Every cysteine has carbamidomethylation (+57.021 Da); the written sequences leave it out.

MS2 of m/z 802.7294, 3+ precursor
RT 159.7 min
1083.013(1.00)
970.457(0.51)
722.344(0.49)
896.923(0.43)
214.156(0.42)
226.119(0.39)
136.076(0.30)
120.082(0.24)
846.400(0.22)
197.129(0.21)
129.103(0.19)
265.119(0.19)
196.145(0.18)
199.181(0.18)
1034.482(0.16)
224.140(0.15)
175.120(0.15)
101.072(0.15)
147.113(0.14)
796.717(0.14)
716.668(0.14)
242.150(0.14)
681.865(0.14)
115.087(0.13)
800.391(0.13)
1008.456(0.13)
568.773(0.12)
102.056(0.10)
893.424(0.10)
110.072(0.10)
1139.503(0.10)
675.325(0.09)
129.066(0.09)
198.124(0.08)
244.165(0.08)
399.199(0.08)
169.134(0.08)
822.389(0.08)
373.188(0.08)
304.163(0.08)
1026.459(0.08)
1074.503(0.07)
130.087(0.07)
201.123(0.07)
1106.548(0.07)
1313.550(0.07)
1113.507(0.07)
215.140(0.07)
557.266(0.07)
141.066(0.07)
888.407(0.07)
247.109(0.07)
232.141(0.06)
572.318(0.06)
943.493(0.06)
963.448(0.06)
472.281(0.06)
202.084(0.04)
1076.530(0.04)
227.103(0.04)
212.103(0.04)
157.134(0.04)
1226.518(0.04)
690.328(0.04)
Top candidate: QLPQFTSPELEAPYSREEER
Posterior probability: 90%
Mods: none
Elemental formula: C105H160N28O37
Error: +6.8 ppm
Explained intensity: 59%
From protein: Vacuolar fusion protein MON1 homolog B (MON1B, Q7L1V2)
Organism: Homo sapiens
Precursor neutral mass: 2405.166 Da
Order not shown by the fragments: Q1-L2, S7-E11, A12-E18
Assigned peaks: 175.12 -> y1 | 304.16 -> y2 | 568.77 -> y9++ | 846.40 -> y14++ | 896.92 -> y15++ | 970.46 -> y16++ | 1034.48 -> y17++ | 1083.01 -> y18++ | 722.34 -> y18+++ | 242.15 -> b2 | 888.41 -> y15-NH3++ | 1074.50 -> y18-NH3++ | 224.14 -> b2-H2O | 101.07 -> a1 | 214.16 -> a2 | 796.72 -> p-H2O+++ | 198.12 -> int PQ-CO | 226.12 -> int PQ | 227.10 -> int PE | 373.19 -> int PQF | 102.06 -> imm(E) | 120.08 -> imm(F) | 136.08 -> imm(Y)

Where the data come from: The specimen is from Homo sapiens. Conditions of this sample: material: cell line; strain: IGROV1CP. Enzymatic digestion was performed using trypsin. Acquired with HCD fragmentation.